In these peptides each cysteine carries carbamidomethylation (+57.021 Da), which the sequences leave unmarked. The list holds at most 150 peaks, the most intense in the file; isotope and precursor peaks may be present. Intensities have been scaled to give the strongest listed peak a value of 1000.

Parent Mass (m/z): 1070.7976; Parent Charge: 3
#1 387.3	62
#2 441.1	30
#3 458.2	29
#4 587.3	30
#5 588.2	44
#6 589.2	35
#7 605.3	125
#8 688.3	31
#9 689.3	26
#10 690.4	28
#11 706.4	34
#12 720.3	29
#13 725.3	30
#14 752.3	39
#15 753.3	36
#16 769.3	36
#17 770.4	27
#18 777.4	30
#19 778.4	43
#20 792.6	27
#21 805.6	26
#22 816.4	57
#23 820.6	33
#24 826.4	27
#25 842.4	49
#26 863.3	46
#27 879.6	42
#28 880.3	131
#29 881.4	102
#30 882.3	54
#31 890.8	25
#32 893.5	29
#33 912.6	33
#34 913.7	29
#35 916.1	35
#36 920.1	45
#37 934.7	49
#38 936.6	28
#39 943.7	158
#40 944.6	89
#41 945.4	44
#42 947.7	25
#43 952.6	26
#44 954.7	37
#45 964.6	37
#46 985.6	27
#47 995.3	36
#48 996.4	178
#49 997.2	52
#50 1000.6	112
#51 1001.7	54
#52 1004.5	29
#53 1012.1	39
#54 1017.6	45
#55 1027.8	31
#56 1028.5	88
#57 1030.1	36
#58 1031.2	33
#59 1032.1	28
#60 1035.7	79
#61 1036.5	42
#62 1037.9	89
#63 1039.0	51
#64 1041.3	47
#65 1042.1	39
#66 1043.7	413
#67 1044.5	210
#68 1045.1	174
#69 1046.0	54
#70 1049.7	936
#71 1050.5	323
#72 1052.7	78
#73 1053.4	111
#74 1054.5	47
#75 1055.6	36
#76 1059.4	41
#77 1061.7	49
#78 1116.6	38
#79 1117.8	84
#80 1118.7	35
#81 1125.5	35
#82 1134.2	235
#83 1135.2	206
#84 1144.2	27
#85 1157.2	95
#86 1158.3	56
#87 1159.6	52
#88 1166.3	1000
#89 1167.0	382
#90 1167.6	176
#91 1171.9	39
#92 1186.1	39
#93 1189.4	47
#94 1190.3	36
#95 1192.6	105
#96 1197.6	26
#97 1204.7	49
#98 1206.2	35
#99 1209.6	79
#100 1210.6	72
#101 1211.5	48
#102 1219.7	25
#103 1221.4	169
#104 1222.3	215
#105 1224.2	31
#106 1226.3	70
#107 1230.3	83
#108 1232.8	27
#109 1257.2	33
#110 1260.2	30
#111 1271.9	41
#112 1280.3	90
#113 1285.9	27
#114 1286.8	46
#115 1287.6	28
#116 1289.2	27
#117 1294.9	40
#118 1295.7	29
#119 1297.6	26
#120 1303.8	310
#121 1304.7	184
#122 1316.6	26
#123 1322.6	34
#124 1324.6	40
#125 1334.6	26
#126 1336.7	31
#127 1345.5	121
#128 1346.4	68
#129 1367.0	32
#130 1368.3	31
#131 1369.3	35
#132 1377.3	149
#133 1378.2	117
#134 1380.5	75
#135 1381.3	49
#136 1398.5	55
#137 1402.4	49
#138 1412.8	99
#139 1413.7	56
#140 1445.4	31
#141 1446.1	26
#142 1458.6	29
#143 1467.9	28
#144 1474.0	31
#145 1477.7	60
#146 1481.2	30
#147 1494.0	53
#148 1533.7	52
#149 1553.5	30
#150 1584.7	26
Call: CPEAM(+15.99)FQPSFLGM(+15.99)ESSGIHETSYNSIMK
Est. probability: 90%
Modified residues: oxidation on M5 and oxidation on M13 | Elemental formula: C137H208N34O47S4 | Theoretical neutral mass: 3209.3814 Da | Mass error: -3.2 ppm | Share of listed intensity explained: 24% | Backbone bonds with an ion: 10 of 27 | Observed mass: 3209.371 Da | Order taken from the database: C1-E3, S9-F10, G12-I18, H19-T21, S22-K28
Labelled peaks:
1166.3 → y21++
1303.8 → y23++
943.7 → y8 or y17++
1377.3 → y24++
880.3 → b7
605.3 → b5
1000.6 → y18++
1192.6 → y10-NH3
1412.8 → y25++
1157.2 → y21-H2O++
1117.8 → y20++
1230.3 → y22++
1209.6 → y10
1210.6 → y10 iso1
387.3 → b3
842.4 → y7
1324.6 → b11
752.3 → b6
458.2 → b4

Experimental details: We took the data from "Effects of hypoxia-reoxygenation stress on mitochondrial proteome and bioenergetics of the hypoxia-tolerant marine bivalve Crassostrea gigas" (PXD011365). Sampled organism(s): Magallana gigas. Sample details: material: gill mitochondria; extract: phosphoprotein-enriched mitochondrial proteins. Digestion enzyme: trypsin. Fragments were measured at unit resolution, so match them within 0.5 m/z.